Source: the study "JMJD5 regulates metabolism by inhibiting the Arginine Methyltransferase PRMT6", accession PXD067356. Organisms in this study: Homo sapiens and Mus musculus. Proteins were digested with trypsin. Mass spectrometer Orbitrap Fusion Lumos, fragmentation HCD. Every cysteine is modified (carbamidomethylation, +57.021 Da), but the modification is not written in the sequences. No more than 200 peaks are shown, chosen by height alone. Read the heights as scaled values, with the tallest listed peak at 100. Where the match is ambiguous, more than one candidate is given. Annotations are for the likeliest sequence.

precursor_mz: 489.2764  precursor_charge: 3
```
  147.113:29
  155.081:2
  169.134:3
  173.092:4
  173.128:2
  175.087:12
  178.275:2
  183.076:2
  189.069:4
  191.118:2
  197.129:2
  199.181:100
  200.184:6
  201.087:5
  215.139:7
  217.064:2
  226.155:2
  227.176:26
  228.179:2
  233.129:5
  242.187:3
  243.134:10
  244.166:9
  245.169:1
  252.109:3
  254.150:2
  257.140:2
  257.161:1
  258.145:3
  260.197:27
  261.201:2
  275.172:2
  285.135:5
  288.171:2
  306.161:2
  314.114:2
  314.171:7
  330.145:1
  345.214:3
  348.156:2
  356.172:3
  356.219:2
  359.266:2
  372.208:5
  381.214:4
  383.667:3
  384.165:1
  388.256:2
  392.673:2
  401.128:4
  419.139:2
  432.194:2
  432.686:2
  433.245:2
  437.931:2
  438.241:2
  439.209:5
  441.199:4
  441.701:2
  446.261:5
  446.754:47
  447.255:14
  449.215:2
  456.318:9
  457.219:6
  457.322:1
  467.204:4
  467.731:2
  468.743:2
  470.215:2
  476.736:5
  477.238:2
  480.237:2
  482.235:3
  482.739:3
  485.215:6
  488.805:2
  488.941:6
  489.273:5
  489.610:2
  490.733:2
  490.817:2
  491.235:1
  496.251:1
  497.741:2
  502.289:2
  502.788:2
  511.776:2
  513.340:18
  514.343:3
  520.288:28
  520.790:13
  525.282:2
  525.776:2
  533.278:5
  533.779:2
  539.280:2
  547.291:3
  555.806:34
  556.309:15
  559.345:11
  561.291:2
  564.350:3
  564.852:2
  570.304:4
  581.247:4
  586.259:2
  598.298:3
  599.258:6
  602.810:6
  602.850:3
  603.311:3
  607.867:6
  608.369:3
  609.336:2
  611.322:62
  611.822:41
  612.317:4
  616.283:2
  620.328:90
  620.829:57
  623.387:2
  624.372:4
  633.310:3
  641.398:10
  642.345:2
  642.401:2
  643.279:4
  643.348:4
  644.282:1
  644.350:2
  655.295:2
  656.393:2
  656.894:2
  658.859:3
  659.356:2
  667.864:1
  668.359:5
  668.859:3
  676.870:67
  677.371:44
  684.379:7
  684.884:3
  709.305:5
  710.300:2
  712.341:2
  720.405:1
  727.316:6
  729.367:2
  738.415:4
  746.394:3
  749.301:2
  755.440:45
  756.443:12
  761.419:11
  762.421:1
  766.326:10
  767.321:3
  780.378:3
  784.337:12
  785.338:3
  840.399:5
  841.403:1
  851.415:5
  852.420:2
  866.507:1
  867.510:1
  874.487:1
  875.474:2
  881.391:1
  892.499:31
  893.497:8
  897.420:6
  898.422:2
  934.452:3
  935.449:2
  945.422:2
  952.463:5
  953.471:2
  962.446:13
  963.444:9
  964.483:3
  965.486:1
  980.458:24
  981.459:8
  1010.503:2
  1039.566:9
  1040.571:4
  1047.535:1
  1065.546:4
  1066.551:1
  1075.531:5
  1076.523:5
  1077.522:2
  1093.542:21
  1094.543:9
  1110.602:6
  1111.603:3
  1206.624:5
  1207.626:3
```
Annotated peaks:
199.181 → a(2)
620.328 → y(11) 2+
676.870 → y(12) 2+
611.322 → y(11)-H2O 2+
620.829 → y(11) 2+ M+1
446.754 → y(8) 2+
755.440 → y(7)
677.371 → y(12) 2+ M+1
611.822 → y(11)-H2O 2+ M+1
555.806 → y(10) 2+
892.499 → y(8)
147.113 → y(1)
520.288 → y(9) 2+
260.197 → y(2)
227.176 → b(2)
513.340 → y(5)
556.309 → y(10) 2+ M+1
447.255 → y(8) 2+ M+1
520.790 → y(9) 2+ M+1
756.443 → y(7) M+1
641.398 → y(6)
243.134 → internal LE
1039.566 → y(9)
456.318 → y(4)
893.497 → y(8) M+1
314.171 → internal LEA
215.139 → internal LE-CO
485.215 → internal EAFH
200.184 → a(2) M+1
1110.602 → y(10)
1206.624 → b(11)
285.135 → internal FH
668.359 → y(12)-NH3 2+
201.087 → internal EA
624.372 → y(6)-NH3
173.092 → internal EA-CO
1040.571 → y(9) M+1
738.415 → y(7)-NH3
169.134 → internal PV-CO
1111.603 → y(10) M+1
1207.626 → b(11) M+1
242.187 → y(2)-H2O
252.109 → internal HN
356.172 → internal AFH
547.291 → y(10)-NH3 2+
514.343 → y(5) M+1
668.859 → y(12)-NH3 2+ M+1
642.401 → y(6) M+1
1010.503 → b(9)
875.474 → y(8)-NH3
183.076 → internal EA-H2O
155.081 → internal GP
511.776 → y(9)-NH3 2+
257.140 → internal FH-CO
356.219 → b(3)
261.201 → y(2) M+1
254.150 → internal GPV
197.129 → internal PV
228.179 → b(2) M+1
470.215 → internal AFHN
348.156 → internal EAF
438.241 → y(8)-NH3 2+
359.266 → y(3)
667.864 → y(12)-H2O 2+
330.145 → internal EAF-H2O
457.322 → y(4) M+1
Interpretation: LLEAFHNQGPVIK - secure
Calculated monoisotopic mass: 1464.8089 Da; Mass error: -1.0 ppm; Share of listed intensity explained: 67%; Organism: Homo sapiens; Order not shown by the fragments: none